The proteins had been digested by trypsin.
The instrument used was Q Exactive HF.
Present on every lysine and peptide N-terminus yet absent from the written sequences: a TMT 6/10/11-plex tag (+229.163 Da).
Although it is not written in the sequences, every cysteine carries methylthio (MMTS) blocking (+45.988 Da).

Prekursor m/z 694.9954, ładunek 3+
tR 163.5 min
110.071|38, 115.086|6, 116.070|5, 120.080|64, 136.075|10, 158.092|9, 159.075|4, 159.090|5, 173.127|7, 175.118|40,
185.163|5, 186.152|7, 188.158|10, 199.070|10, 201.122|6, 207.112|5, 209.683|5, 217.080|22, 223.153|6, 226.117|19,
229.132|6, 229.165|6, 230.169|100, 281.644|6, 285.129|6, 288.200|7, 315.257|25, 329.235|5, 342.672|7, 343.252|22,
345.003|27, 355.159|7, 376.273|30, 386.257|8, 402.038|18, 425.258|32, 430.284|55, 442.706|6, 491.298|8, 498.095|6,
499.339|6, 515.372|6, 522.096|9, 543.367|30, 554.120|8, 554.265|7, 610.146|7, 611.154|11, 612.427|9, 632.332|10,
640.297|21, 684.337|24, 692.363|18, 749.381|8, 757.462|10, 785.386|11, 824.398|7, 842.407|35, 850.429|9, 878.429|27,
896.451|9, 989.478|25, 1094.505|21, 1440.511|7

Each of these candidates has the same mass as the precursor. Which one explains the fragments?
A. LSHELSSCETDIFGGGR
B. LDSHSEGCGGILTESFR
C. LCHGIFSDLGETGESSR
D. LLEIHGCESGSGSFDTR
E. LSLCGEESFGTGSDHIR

It's E: LSLCGEESFGTGSDHIR.

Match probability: 0.99
Identified fragments: Imm-H = 110.071 | Imm-F = 120.080 | y_1-NH3 = 158.092 | internal-GT = 159.075 | internal-SL-CO = 173.127 | y_1 = 175.118 | internal-ES-H2O = 199.070 | internal-SL = 201.122 | internal-ES = 217.080 | intact tag = 230.169 | y_2 = 288.200 | a_1 = 315.257 | y_6++ = 342.672 | b_1 = 343.252 | y_3 = 425.258 | b_2 = 430.284 | a_3 = 515.372 | b_3 = 543.367 | y_6 = 684.337 | b_4 = 692.363 | b_5 = 749.381 | y_7 = 785.386 | y_8-H2O = 824.398 | y_8 = 842.407 | a_6 = 850.429 | b_6 = 878.429 | y_9 = 989.478 | b_8 = 1094.505